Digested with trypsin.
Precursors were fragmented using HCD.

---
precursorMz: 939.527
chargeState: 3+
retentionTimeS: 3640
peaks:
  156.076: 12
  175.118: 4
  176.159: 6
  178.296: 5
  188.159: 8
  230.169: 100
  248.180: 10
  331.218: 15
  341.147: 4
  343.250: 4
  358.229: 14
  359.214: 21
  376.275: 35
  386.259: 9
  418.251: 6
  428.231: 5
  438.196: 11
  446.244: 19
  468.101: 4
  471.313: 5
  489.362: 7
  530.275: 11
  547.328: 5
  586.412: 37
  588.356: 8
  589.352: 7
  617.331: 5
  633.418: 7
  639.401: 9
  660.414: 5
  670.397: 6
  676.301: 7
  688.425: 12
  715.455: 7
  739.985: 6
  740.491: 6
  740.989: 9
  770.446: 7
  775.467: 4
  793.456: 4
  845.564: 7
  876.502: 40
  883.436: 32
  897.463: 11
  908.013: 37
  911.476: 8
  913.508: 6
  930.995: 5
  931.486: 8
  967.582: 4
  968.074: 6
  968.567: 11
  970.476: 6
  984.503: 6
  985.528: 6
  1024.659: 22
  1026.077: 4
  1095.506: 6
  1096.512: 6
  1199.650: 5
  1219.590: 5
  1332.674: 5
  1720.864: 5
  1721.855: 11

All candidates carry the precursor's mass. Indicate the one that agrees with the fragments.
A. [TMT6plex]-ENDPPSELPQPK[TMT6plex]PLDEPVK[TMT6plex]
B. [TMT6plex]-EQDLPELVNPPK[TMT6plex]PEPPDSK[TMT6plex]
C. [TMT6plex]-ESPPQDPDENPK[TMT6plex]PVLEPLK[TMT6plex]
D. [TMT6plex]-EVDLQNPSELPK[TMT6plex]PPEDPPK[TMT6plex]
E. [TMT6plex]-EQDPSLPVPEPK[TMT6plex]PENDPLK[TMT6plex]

Best fit: C
The number of matched b and y ions is 2 for A, 3 for B, 12 for C, 2 for D and 4 for E.

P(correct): 99%
Explained peaks:
  230.169 whole tag
  331.218 a1
  341.147 internal-PQD
  358.229 y4²⁺
  359.214 b1
  376.275 y1
  418.251 a2
  428.231 b2-H2O
  438.196 internal-PPQD
  446.244 b2
  489.362 y2
  586.412 y3
  715.455 y4
  739.985 y9²⁺
  740.491 y9²⁺ iso1
  740.989 y9²⁺ iso2
  883.436 b6
  967.582 y13²⁺
  1024.659 y7
  1095.506 b8
  1096.512 b8 iso1